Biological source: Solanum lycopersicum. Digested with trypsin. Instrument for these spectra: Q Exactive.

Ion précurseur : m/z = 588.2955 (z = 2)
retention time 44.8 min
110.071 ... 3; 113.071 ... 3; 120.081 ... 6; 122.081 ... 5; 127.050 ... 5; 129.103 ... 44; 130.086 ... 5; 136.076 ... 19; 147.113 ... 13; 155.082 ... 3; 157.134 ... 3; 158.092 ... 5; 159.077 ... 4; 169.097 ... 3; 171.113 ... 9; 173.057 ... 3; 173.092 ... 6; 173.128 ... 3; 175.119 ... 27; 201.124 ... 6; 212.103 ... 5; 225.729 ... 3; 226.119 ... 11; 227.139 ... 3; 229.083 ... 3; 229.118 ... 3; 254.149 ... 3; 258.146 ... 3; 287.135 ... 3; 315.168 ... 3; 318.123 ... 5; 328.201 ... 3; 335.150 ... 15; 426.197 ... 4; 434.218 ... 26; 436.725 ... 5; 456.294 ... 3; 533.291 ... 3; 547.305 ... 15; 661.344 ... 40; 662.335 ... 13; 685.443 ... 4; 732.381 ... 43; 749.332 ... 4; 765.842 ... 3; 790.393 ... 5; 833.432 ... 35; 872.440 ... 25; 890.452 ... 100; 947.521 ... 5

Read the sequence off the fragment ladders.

The precursor ion (m/z 588.2955, charge 2+) has a neutral mass of 1174.576 Da.

Stepping through the y ions from the C-terminus, beginning from water plus a proton (19.018):
y1 175.119: +156.101 = R
y2 335.150: +160.031 = C(+57.02)
y3 434.218: +99.068 = V
y4 547.305: +113.087 = L/I
y5 661.344: +114.039 = N
y6 732.381: +71.037 = A
y7 833.432: +101.051 = T
y8 890.452: +57.020 = G
MH+ - last y ion: 285.13 = a mass that would fit E + R, or V + W

Sequence with mass gaps: <285.13>GTANLVC(cam)R. Read L as L or I.

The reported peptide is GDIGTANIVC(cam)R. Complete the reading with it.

The gap of 285.13 is GDI, calculated 285.132.
Total: 1174.576 Da calculated, 1174.576 Da from the precursor.

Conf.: 99%
Marked peaks: 890.452 -> y8, 732.381 -> y6, 661.344 -> y5, 833.432 -> y7, 175.119 -> y1, 434.218 -> y3, 872.440 -> y8-H2O, 335.150 -> y2, 547.305 -> y4, 171.113 -> internal IG, 201.124 -> internal DI-CO, 173.092 -> internal TA, 318.123 -> y2-NH3, 158.092 -> y1-NH3, 436.725 -> y8-H2O(2+), 426.197 -> b5-H2O, 159.077 -> internal GT, 258.146 -> a3, 173.057 -> b2, 287.135 -> internal TAN, 155.082 -> internal TA-H2O, 229.118 -> internal DI